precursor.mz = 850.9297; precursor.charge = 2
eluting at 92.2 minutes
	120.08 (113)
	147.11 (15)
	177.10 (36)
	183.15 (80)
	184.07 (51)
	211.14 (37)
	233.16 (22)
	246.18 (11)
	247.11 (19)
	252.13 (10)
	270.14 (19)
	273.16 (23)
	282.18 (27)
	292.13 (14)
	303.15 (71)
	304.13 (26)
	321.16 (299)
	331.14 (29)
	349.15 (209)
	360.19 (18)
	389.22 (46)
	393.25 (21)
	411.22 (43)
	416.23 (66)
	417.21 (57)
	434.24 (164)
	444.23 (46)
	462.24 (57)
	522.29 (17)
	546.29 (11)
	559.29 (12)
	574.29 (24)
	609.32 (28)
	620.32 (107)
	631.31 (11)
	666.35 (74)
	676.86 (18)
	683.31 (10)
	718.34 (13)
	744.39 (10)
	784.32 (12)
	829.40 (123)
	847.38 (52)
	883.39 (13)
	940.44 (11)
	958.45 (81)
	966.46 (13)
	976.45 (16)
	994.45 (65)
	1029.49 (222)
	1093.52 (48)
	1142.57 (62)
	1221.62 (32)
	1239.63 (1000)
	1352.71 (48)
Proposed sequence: GSGFIPIAEYGSEFVK, 0.99
PTMs: none; Molecular formula: C80H117N17O24; Cleavages seen: 12 of 15; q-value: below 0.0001; Neutral mass: 1699.845 Da; Residues the ladder does not order: G1-F4
Annotation:
m/z 120.08: imm(F)
m/z 147.11: y(1)
m/z 183.15: int IP-CO
m/z 184.07: b(3)-H2O
m/z 211.14: int IP
m/z 246.18: y(2)
m/z 282.18: int PIA
m/z 292.13: int SGF
m/z 321.16: a(4)
m/z 331.14: b(4)-H2O
m/z 349.15: b(4)
m/z 393.25: y(3)
m/z 411.22: int PIAE
m/z 434.24: a(5)
m/z 444.23: b(5)-H2O
m/z 462.24: b(5)
m/z 522.29: y(4)
m/z 559.29: b(6)
m/z 574.29: int PIAEY
m/z 609.32: y(5)
m/z 620.32: y(11)++
m/z 631.31: int PIAEYG
m/z 666.35: y(6)
m/z 676.86: y(12)++
m/z 829.40: y(7)
m/z 940.44: y(8)-H2O
m/z 958.45: y(8)
m/z 1029.49: y(9)
m/z 1142.57: y(10)
m/z 1221.62: y(11)-H2O
m/z 1239.63: y(11)
m/z 1352.71: y(12)

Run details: The biological source of the sample is Lathyrus oleraceus. Sample conditions: material: chloroplast membrane fraction; extract: sucrose gradient membrane fraction, in-gel tryptic digest. The protease here was trypsin. Mass spectrometer: Orbitrap Eclipse.